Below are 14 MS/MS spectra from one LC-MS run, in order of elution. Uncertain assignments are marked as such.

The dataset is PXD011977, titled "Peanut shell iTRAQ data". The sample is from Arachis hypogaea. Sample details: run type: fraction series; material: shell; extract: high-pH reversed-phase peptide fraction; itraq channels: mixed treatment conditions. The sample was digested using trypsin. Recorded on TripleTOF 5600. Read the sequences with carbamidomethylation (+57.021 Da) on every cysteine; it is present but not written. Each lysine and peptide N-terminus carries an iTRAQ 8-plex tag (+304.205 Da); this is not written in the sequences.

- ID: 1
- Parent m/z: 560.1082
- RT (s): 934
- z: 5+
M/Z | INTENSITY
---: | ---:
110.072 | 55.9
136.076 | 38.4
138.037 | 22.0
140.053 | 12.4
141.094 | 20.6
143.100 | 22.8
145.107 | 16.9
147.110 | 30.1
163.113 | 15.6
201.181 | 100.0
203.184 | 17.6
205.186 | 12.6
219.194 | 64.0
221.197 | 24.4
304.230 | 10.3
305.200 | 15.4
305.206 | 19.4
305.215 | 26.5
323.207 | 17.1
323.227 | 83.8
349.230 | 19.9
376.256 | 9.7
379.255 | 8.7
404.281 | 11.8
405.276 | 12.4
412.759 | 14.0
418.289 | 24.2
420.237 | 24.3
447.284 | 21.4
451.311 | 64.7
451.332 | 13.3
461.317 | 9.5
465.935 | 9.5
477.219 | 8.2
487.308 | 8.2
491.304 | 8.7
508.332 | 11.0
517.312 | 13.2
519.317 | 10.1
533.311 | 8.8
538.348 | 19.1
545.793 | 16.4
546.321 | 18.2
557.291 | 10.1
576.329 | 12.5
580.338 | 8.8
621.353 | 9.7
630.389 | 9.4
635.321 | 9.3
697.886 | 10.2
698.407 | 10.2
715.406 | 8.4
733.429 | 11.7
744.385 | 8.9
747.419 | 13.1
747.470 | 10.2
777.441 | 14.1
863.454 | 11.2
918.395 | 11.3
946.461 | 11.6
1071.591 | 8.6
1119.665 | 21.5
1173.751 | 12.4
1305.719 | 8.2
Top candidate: no confident match

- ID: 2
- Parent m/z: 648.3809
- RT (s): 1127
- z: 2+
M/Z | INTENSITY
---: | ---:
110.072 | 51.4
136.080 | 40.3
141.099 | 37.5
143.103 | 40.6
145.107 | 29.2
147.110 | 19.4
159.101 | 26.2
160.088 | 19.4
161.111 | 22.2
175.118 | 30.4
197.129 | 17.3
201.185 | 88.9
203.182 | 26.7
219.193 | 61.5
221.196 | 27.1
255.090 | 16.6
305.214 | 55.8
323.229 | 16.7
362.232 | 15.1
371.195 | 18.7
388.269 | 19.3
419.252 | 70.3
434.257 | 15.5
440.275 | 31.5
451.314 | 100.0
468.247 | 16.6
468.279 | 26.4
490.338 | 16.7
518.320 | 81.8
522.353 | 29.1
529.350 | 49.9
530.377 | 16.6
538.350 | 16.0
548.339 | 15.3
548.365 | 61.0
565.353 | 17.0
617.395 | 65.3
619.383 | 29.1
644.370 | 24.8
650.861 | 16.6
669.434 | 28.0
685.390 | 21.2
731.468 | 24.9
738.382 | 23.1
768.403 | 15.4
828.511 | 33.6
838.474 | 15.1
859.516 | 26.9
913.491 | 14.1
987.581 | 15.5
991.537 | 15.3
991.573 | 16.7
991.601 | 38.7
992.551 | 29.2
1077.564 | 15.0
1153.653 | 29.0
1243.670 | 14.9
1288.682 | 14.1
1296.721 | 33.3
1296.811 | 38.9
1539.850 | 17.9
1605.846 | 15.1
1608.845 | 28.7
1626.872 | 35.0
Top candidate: YAIDAAIVR
Confidence in the match: medium
Lower-ranked matches: none close
Explained peaks: 175.12 [y1], 305.21 [cleaved tag], 440.28 [a1], 468.28 [b1], 529.35 [y5], 644.37 [y6], 828.51 [y8], 838.47 [b5]

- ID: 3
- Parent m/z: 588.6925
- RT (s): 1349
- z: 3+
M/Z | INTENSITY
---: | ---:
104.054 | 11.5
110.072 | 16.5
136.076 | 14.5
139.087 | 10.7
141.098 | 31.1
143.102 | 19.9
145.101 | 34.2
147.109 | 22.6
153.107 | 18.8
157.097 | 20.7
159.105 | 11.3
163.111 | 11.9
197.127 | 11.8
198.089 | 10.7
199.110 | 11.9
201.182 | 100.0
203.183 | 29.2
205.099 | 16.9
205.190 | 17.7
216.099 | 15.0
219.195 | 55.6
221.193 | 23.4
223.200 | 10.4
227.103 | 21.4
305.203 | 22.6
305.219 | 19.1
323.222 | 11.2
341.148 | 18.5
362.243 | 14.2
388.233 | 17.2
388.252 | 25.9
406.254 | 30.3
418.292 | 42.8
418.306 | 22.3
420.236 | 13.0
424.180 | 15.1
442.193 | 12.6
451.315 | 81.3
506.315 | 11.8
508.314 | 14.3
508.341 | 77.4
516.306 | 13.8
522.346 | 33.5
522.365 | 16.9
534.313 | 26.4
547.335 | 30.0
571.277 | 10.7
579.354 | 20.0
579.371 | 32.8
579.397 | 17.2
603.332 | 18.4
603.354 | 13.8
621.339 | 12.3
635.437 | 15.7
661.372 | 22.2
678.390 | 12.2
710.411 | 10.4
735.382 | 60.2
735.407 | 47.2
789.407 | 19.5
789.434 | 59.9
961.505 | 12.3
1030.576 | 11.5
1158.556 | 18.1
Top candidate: LENQIQVIAK
Confidence in the match: high
Lower-ranked matches: none close
Explained peaks: 418.29 [b1], 451.32 [y1], 522.35 [y2], 547.34 [b2], 635.44 [y3], 661.37 [b3], 789.43 [b4], 1030.58 [b6]

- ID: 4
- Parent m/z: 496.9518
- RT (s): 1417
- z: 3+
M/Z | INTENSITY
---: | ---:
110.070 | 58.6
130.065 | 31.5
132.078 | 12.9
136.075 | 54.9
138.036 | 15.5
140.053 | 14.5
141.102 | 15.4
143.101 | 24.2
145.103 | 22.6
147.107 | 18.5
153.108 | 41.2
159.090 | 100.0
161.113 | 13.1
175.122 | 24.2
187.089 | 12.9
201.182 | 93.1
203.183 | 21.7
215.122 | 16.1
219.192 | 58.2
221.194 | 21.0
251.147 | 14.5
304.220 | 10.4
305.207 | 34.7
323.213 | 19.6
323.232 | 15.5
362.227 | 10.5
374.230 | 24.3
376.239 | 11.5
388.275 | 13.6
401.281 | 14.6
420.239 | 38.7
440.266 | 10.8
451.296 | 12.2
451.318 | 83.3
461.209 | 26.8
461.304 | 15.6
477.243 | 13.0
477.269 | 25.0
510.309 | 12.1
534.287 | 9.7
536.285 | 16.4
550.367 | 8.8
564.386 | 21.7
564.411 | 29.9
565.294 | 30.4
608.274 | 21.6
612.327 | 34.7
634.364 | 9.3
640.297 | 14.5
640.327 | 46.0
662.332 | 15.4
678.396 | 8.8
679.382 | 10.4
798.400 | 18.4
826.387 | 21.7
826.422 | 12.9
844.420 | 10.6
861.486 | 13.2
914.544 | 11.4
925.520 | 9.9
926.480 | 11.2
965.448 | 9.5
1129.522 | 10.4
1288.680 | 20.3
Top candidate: DGYWVLK
Confidence in the match: medium
Lower-ranked matches: none close
Explained peaks: 136.08 [imm. Y], 159.09 [imm. W], 420.24 [b1], 451.32 [y1], 477.27 [b2], 564.41 [y2], 612.33 [a3], 640.33 [b3], 826.39 [b4]

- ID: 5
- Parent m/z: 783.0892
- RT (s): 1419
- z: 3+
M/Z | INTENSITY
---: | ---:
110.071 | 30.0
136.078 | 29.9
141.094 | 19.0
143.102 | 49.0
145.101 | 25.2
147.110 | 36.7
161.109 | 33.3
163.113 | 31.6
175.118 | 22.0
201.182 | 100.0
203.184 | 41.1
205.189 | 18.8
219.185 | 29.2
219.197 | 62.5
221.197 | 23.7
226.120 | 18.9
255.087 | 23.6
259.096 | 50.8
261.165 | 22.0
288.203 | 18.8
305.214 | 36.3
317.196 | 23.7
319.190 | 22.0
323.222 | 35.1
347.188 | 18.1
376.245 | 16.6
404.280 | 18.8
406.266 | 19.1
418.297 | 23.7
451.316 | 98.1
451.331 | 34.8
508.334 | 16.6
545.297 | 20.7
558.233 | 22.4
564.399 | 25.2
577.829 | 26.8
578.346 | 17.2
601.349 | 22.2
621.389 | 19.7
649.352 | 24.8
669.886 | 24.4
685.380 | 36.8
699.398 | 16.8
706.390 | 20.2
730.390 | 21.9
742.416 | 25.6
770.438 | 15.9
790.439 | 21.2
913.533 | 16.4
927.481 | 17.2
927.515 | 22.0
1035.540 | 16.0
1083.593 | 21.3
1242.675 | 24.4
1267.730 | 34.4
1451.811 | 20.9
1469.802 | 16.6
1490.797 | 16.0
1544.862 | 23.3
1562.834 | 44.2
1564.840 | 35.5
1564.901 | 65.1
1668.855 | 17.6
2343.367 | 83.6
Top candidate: no reliable match

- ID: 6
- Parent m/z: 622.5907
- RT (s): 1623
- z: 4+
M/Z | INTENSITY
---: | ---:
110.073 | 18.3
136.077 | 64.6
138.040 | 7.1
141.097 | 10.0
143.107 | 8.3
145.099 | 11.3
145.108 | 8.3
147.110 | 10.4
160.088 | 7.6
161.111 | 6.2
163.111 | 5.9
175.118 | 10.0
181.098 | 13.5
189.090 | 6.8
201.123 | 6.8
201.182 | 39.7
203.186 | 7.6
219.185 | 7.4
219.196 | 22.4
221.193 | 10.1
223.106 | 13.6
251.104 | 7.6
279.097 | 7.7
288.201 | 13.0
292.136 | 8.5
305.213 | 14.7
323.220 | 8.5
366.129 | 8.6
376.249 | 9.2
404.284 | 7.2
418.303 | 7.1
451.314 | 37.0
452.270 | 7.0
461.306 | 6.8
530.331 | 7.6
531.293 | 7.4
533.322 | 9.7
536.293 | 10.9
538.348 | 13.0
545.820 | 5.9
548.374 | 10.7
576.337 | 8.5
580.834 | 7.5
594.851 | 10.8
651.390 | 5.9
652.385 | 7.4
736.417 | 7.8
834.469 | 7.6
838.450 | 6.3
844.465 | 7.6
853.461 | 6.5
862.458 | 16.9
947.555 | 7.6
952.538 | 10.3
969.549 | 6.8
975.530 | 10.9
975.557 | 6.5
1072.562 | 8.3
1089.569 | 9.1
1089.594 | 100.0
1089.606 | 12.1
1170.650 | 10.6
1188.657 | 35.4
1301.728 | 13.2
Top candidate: none found

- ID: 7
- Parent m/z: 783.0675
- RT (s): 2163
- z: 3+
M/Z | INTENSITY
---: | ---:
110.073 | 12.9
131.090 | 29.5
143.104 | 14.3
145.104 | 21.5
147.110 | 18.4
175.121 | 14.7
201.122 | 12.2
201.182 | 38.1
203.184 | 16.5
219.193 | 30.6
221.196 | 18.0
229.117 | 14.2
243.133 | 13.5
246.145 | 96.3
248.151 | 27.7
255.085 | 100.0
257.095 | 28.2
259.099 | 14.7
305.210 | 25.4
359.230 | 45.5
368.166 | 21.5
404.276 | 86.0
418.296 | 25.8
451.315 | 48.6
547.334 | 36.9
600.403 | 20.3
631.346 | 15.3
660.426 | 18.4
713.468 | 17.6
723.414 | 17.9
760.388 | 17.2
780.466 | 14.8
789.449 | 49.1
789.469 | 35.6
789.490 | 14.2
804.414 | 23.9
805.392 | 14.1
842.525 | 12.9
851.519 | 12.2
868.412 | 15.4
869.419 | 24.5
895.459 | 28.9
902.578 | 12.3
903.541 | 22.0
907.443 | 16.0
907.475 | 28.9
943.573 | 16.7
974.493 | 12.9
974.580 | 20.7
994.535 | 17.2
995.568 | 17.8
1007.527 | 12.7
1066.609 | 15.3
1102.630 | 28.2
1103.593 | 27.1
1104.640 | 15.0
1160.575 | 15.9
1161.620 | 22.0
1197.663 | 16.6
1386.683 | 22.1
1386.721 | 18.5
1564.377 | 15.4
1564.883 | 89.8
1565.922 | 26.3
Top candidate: no peptide assigned

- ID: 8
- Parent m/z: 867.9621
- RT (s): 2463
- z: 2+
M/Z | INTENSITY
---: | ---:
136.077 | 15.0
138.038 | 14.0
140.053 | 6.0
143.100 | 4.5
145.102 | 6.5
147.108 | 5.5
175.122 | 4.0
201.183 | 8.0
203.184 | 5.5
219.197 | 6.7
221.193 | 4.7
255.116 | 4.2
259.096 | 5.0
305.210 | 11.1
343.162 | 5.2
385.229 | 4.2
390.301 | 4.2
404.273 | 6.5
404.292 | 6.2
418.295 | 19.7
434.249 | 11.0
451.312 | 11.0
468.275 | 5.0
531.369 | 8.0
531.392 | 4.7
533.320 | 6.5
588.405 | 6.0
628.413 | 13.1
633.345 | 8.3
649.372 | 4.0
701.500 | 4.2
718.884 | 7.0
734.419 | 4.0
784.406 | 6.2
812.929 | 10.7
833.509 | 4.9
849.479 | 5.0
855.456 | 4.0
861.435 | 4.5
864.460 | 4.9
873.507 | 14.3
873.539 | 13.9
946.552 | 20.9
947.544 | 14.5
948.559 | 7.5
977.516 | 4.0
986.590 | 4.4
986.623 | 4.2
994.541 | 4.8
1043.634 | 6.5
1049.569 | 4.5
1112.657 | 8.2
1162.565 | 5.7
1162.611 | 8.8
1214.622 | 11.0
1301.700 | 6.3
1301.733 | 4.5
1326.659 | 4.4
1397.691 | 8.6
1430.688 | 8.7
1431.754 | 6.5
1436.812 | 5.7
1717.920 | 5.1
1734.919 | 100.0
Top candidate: EAQLDMDLLNLR
Confidence in the match: very low
Lower-ranked matches: none close
Explained peaks: 175.12 [y1], 305.21 [cleaved tag], 434.25 [b1], 628.41 [y5], 633.35 [b3], 1301.70 [y11], 1430.69 [b10-NH3]

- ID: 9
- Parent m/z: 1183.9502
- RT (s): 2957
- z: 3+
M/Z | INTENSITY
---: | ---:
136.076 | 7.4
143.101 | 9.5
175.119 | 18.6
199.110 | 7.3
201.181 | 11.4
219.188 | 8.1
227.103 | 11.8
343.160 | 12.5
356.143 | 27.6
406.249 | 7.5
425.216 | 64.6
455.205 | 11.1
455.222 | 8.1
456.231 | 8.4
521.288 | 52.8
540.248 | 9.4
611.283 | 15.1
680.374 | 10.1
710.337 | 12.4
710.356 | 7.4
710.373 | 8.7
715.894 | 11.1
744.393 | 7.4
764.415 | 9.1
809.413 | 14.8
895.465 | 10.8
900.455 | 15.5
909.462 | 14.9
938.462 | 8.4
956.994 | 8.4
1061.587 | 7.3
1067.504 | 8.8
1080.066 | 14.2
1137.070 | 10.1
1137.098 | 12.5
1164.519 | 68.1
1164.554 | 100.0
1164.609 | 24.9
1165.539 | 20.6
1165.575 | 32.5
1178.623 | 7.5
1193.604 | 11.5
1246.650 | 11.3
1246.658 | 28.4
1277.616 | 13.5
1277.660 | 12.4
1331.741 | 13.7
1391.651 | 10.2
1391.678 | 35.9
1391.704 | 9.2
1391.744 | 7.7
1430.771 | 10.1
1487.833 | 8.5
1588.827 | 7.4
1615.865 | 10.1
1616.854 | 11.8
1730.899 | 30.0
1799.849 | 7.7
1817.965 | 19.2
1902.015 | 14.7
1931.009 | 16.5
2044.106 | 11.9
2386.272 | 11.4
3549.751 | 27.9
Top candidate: no confident match

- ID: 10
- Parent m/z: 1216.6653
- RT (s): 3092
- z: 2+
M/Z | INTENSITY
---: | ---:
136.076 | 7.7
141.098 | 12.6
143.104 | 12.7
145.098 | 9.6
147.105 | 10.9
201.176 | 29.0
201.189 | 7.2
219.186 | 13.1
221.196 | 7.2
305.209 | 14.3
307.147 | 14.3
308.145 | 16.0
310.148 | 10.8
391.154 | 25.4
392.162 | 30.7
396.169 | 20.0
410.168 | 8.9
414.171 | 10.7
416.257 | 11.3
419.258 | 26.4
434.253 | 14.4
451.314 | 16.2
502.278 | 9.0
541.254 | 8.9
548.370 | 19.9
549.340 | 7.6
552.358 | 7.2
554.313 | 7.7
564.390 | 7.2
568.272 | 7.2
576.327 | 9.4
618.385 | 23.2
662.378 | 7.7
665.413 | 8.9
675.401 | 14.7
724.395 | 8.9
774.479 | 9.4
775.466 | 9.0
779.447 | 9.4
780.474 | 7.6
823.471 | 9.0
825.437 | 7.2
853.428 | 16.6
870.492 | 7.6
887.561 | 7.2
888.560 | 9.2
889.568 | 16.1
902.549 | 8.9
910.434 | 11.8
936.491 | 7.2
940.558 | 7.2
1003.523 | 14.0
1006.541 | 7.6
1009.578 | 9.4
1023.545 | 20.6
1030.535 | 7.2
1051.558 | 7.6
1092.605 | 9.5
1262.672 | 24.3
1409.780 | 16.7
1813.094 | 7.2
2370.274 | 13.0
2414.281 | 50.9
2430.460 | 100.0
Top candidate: NTGFEGLFLGGNYVSGVALGR
Confidence in the match: fairly high
Lower-ranked matches: none close
Explained peaks: 136.08 [imm. Y], 416.26 [y4], 419.26 [b1], 549.34 [a3], 724.40 [b4], 853.43 [b5], 1023.55 [b7], 1262.67 [y13], 1409.78 [y14]

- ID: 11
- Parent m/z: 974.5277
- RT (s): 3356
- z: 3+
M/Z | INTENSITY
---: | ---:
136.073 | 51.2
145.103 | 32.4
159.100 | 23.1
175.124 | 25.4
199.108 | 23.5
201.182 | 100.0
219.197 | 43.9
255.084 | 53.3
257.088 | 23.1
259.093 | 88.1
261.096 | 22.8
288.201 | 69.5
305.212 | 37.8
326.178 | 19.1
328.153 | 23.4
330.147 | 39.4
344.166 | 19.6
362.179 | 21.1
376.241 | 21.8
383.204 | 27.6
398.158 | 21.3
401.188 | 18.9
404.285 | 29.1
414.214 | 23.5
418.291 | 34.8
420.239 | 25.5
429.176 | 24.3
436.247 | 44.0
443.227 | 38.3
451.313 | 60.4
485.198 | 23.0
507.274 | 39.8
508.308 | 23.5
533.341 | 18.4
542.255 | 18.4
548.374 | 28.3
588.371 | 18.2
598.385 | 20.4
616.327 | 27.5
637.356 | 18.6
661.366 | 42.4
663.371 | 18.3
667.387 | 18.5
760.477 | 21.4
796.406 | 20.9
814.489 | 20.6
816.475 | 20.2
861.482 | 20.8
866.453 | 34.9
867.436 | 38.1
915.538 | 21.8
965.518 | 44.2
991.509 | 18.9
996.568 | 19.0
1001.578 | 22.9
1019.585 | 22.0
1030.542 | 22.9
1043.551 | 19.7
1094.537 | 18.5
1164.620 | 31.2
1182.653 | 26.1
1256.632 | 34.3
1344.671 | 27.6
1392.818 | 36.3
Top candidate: none found

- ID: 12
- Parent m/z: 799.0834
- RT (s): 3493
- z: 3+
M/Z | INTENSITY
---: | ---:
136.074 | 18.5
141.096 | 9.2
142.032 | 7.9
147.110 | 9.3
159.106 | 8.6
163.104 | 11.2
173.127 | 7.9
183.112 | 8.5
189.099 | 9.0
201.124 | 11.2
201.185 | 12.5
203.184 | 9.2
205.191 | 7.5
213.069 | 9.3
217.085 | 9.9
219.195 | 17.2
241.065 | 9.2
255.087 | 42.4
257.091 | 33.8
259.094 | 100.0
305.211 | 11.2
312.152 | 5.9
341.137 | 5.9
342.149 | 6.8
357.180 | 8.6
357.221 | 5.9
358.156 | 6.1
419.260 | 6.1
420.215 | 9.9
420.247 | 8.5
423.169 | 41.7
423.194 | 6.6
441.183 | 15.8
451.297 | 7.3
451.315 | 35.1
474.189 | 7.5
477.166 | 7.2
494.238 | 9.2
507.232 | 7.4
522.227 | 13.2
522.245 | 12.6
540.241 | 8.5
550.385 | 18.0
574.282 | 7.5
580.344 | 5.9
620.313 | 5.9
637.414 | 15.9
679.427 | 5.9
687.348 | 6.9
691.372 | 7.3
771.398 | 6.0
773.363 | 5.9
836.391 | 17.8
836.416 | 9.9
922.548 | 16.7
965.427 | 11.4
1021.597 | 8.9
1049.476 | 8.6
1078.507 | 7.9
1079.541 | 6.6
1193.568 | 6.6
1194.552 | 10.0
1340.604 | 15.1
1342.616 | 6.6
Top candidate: no confident match

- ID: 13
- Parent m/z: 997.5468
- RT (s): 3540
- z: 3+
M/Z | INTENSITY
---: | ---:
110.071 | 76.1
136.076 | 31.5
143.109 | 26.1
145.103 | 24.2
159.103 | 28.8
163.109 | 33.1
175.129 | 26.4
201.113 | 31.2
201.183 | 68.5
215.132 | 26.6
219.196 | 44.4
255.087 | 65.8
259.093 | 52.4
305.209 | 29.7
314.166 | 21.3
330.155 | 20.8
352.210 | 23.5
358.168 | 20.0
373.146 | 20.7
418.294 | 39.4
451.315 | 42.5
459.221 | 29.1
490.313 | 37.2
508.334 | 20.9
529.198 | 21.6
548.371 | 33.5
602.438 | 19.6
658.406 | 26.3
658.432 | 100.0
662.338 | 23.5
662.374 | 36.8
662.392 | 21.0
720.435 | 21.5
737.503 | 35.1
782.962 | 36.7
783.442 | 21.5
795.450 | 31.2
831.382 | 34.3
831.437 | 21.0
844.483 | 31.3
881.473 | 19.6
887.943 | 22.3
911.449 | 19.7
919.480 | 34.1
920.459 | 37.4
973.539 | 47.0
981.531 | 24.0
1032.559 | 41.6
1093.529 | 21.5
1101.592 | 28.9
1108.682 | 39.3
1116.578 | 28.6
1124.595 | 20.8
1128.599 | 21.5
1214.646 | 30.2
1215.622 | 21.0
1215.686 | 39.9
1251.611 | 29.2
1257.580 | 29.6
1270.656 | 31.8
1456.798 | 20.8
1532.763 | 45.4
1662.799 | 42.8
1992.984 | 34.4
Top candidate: unknown

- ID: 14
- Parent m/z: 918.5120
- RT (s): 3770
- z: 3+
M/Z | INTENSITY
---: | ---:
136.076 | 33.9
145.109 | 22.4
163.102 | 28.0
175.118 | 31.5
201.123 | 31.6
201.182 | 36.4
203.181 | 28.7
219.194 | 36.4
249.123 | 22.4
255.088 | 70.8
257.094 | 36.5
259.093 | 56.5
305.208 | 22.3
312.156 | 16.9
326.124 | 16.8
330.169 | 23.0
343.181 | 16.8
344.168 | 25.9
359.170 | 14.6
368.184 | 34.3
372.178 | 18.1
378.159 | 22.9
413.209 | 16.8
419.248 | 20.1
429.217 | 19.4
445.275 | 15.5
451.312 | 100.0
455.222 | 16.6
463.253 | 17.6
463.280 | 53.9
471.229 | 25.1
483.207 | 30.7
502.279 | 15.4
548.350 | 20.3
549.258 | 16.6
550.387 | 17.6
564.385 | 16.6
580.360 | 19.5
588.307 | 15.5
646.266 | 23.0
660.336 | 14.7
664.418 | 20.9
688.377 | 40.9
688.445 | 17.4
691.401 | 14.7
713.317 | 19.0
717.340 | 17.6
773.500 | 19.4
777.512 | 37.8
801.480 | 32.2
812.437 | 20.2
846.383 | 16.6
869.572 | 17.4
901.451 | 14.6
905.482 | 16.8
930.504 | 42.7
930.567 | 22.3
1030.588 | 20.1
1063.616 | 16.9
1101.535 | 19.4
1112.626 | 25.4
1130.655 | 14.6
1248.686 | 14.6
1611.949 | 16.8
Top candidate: no peptide assigned